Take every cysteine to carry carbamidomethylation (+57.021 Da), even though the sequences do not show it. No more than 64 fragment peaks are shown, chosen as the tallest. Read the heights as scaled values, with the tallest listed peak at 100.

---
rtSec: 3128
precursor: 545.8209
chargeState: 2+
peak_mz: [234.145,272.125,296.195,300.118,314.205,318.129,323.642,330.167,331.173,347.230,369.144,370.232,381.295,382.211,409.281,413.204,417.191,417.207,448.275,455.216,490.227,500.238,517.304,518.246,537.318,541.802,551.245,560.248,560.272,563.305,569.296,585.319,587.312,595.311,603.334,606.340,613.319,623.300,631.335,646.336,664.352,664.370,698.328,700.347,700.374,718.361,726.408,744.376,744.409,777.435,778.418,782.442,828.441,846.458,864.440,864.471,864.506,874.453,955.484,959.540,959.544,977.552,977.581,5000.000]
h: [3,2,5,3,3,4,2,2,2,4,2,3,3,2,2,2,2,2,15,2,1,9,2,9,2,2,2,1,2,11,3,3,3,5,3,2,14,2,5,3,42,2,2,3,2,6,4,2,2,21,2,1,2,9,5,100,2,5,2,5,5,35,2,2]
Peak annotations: 234.145 y2; 296.195 b3-H2O; 300.118 int. TDT-H2O; 314.205 b3; 318.129 int. TDT; 330.167 int. LTD; 347.230 y3; 409.281 b4-H2O; 448.275 y4; 563.305 y5; 646.336 y6-H2O; 664.352 y6; 726.408 b7-H2O; 744.409 b7; 777.435 y7; 846.458 y8-H2O; 864.471 y8; 959.540 y9-H2O; 977.552 y9
Hits:
#1 ILSLTDTLSK [confident, 99%]
Formula: C48H87N11O17; Calculated monoisotopic mass: 1089.6281 Da; Mass error: -0.8 ppm; Intensity explained: 66%; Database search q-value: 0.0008; Neutral mass: 1089.627 Da

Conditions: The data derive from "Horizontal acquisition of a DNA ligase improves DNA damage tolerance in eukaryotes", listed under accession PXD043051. Material from Adineta vaga was analysed. Sample conditions: material: whole animal soluble protein extract. Proteolysis: trypsin. The mass spectrometer used for acquisition was timsTOF Pro.